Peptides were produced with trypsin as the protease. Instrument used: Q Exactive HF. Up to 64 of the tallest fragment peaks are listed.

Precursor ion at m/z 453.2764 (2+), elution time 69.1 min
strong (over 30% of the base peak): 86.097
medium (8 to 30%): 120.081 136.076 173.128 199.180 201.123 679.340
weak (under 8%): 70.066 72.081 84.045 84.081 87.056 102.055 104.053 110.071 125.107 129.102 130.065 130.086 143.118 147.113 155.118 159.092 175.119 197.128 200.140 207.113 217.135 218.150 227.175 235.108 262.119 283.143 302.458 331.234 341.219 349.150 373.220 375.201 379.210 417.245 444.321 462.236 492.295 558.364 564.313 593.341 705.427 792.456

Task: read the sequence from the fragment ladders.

Precursor at m/z 453.2764 and 2+, hence neutral mass 904.538 Da.

Take water plus a proton (19.018) as the start and read the y series from the C-terminus:
y1 147.113: +128.095 = K
y2 218.150: +71.037 = A
y3 331.234: +113.084 = L/I
y4 444.321: +113.087 = L/I
y5 558.364: +114.043 = N
y6 705.427: +147.063 = F
y7 792.456: +87.029 = S
Step from the final y ion to the whole peptide (MH+): 113.09 = L/I

We read the b series from the N-terminus, starting from a proton (1.007):
b2 201.123: +200.116 = maybe L/I + S, or T + V; order not shown
b4 462.236: +261.113 = maybe F + N; order not shown

The match is LSFNLLAK (calculated mass 904.538 Da). These steps cannot tell L from I.

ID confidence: near certain
Ions assigned: Imm-K-NH3 = 84.08; Imm-L/I = 86.10; Imm-N = 87.06; Imm-F = 120.08; y1-H2O = 129.10; y1-NH3 = 130.09; y1 = 147.11; a2 = 173.13; int LL-CO = 199.18; y2-H2O = 200.14; b2 = 201.12; int SF-CO = 207.11; y2 = 218.15; int LL = 227.18; int SF = 235.11; int FN = 262.12; y3 = 331.23; int NLL = 341.22; int SFN = 349.15; int FNL = 375.20; y4 = 444.32; b4 = 462.24; y5 = 558.36; y6 = 705.43; y7 = 792.46